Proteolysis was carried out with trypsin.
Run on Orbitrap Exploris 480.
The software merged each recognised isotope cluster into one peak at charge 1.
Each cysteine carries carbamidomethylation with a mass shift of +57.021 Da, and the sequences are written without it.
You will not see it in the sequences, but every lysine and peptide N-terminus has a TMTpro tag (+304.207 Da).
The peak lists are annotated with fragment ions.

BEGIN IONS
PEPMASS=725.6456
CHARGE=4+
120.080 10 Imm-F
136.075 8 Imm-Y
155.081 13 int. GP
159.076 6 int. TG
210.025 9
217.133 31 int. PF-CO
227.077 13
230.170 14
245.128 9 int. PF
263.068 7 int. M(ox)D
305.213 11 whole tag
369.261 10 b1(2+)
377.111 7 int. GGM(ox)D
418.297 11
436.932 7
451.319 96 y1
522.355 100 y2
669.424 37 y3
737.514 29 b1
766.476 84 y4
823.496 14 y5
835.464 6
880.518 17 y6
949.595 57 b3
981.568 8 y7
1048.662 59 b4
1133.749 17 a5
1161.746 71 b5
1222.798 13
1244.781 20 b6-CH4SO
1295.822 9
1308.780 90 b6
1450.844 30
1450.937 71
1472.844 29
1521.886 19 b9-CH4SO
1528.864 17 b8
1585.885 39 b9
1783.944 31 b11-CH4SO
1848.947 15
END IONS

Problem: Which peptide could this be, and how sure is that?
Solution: KPDVIM(ox)YGGM(ox)DATGGPFAK (very high, 99%)

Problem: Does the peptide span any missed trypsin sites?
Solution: Missed cleavages: none.

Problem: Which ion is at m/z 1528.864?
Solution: The identity of the m/z 1528.864 peak is b8: the first 8 residues (KPDVIMYG), charge 1+.